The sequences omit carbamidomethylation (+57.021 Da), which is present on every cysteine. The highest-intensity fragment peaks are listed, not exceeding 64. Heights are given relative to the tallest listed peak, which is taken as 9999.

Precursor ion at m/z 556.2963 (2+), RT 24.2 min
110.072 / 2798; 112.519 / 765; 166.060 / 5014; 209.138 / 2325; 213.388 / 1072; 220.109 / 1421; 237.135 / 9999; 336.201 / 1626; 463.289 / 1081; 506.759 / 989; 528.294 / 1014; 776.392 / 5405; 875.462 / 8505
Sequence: VHVNITEGSR - very likely, 90%
Modifications: none
Chemical formula: C46H78N16O16
Calculated mass: 1110.5782 Da
Bonds covered: 3 of 9
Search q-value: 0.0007
Protein match: Large ribosomal subunit protein bL19 (rplS, A0A4Y4B2M0)
Residues: 33-42
Peaks accounted for: 776.392: y7, 875.462: y8, 506.759: y9++, 237.135: b2, 336.201: b3, 209.138: a2, 110.072: H immonium

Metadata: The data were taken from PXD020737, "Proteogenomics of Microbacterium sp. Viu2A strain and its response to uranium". Sample organism: Microbacterium sp. Experimental condition: strain: Viu2A. Digestion enzyme: trypsin. Instrument for these spectra: Q Exactive HF.